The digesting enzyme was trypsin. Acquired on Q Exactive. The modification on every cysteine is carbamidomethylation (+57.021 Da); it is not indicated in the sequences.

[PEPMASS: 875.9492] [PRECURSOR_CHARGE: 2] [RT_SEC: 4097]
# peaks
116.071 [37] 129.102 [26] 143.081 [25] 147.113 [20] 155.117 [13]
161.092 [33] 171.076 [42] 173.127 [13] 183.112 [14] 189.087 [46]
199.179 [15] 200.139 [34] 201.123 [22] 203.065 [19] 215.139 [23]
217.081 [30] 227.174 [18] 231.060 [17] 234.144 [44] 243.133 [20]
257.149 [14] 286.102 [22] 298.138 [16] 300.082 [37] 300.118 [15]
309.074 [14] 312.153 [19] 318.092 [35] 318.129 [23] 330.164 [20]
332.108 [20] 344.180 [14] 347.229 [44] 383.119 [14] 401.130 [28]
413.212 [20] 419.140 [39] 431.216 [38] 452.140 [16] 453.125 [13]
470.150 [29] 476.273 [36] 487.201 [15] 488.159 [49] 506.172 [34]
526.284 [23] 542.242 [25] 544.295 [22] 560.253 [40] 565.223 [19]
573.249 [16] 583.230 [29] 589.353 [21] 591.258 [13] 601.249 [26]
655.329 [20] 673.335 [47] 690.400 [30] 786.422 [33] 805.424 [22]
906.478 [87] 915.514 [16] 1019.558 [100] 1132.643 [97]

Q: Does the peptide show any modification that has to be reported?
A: The answer is no.

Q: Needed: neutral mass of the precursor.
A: 1749.884 Da; that is (m/z − 1.00728) times 2.

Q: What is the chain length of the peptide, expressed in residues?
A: 16 residues in total.

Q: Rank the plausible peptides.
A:
1. STDDSIIITDTLELSK, probability 99%

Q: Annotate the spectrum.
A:
  147.113 y1
  234.144 y2
  347.229 y3
  476.273 y4
  589.353 y5
  690.400 y6
  805.424 y7
  906.478 y8
  1019.558 y9
  1132.643 y10
  189.087 b2
  419.140 b4
  506.172 b5
  129.102 y1-H2O
  171.076 b2-H2O
  286.102 b3-H2O
  401.130 b4-H2O
  488.159 b5-H2O
  601.249 b6-H2O
  161.092 a2
  173.127 internal-SI-CO
  183.112 internal-SI-H2O
  199.179 internal-II-CO
  201.123 internal-SI
  203.065 internal-DS
  215.139 internal-IT
  217.081 internal-TD
  227.174 internal-II
  231.060 internal-DD
  243.133 internal-LE
  300.082 internal-DDS-H2O
  300.118 internal-TDT-H2O
  312.153 internal-ITD-H2O
  318.092 internal-DDS
  318.129 internal-TDT
  330.164 internal-ITD
  332.108 internal-TDD
  344.180 internal-TLE
  431.216 internal-ITDT

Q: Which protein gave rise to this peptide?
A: Cyclic nucleotide-binding domain-containing protein (HMPREF9195_01483, A0AA87TEU2, Treponema medium), residues 374 to 389.

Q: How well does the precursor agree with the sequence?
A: The calculated value is m/z 875.9515, and the resulting error is -2.6 ppm.

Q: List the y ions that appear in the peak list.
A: y1, y2, y3, y4, y5, y6, y7, y8, y9 and y10.